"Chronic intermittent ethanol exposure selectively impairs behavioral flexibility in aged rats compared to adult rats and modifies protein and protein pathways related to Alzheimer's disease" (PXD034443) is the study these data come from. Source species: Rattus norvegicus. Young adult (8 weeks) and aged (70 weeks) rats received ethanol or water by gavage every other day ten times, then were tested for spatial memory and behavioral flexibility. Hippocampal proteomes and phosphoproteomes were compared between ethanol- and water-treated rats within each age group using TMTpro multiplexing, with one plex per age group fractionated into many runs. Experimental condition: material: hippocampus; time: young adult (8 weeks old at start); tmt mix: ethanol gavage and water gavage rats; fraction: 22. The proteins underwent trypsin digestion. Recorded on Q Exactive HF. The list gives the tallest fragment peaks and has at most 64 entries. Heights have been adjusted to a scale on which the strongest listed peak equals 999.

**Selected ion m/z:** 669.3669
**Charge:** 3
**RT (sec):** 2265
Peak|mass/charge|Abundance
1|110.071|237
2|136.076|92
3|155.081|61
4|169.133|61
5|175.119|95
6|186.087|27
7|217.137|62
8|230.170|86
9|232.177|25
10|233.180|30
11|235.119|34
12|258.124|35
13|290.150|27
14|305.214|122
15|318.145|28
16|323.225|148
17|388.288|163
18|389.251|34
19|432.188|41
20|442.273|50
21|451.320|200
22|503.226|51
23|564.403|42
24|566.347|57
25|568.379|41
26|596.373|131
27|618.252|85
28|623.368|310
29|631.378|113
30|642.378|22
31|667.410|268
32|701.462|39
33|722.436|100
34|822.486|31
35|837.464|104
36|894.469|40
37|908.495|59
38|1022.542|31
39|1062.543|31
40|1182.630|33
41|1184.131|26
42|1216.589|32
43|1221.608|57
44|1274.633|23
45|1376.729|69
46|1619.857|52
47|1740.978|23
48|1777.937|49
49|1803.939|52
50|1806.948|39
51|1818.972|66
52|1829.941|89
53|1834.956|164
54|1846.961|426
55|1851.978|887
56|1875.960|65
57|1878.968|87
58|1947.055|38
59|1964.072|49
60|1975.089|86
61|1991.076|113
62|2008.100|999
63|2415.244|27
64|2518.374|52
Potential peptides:
#1 K[+304.2071]YAPGYNADVGDK[+304.2071]: 0.95
PTMs: a TMTpro tag on K1 and a TMTpro tag on K13; Elemental formula: C78[13C]14H142N18[15N]4O27; Precursor error: +1.1 ppm; Bond coverage: 9 of 12; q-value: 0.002; Precursor neutral mass: 2005.079 Da
Ion assignments:
136.076  Imm-Y
305.214  cleaved tag
318.145  int(PGY)
432.188  int(PGYN)
451.320  y1
503.226  int(PGYNA)
566.347  y2
568.379  a2
596.373  b2
618.252  int(PGYNAD)
623.368  y3
667.410  b3
722.436  y4
837.464  y5
908.495  y6
1022.542  y7